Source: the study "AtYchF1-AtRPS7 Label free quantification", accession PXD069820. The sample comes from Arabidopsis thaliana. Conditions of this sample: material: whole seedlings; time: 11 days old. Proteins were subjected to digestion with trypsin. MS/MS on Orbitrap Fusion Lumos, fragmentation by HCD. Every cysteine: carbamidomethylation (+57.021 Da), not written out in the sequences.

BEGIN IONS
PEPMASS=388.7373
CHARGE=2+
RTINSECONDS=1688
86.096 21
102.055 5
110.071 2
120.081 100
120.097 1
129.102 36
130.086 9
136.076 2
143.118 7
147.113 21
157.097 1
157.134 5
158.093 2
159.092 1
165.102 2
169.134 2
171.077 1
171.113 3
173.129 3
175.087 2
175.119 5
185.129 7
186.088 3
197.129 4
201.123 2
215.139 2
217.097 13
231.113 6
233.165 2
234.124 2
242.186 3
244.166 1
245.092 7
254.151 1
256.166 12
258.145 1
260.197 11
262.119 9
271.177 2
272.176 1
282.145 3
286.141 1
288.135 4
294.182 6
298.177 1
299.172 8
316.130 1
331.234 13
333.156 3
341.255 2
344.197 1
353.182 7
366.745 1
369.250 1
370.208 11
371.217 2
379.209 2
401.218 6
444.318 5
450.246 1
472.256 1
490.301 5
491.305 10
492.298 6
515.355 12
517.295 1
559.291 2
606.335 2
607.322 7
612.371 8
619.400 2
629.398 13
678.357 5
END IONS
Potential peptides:
1. FNALAIK 98%
Modifications: none; Calculated mass: 775.4592 Da; Precursor error: +1.1 ppm
Matched peaks:
86.096: imm L/I
120.081: imm F
129.102: y(1)-H2O
130.086: y(1)-NH3
147.113: y(1)
157.134: internal AL-CO
158.093: internal NA-CO
185.129: internal AL
186.088: internal NA
234.124: a(2)
242.186: y(2)-H2O
245.092: b(2)-NH3
256.166: internal ALA
260.197: y(2)
262.119: b(2)
299.172: internal NAL
316.130: b(3)-NH3
331.234: y(3)
333.156: b(3)
369.250: internal ALAI
370.208: internal NALA
444.318: y(4)
515.355: y(5)
612.371: y(6)-NH3
629.398: y(6)